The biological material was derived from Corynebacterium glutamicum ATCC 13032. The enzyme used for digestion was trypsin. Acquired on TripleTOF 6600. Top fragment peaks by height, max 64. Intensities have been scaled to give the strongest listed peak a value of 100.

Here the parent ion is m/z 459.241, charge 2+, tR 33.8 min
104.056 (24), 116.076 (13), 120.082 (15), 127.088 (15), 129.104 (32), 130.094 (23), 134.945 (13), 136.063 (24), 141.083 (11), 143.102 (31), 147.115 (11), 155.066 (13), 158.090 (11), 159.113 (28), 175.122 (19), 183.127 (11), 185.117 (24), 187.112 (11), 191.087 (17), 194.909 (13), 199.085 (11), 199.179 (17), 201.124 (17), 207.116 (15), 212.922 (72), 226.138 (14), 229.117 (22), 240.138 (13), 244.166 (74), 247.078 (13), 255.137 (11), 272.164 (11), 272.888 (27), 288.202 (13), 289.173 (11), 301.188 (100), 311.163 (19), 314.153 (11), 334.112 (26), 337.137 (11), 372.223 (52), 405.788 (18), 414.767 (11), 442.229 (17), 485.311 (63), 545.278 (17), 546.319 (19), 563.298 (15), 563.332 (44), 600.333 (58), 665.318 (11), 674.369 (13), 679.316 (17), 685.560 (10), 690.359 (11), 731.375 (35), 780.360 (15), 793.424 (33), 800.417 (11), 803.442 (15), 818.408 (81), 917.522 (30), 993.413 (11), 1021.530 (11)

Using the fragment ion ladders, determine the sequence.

Precursor at m/z 459.241 and 2+, hence neutral mass 916.467 Da.

y ions: C-terminus first, starting mass water plus a proton (19.018):
y1 147.115: +128.097 = K
y2 244.166: +97.051 = P
y3 301.188: +57.022 = G
y4 372.223: +71.035 = A
y5 485.311: +113.088 = L/I
y6 600.333: +115.022 = D
y7 731.375: +131.042 = M
y8 818.408: +87.033 = S
MH+ minus the last y ion: 99.07 = V

The matched peptide is VSMDLAGPK, calculated mass 916.469 Da. These steps cannot tell L from I.

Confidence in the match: very high, 99%
Identified fragments:
mz,ion
147.115,y1
244.166,y2
301.188,y3
372.223,y4
485.311,y5
600.333,y6
731.375,y7
818.408,y8
129.104,y1-H2O
159.113,a2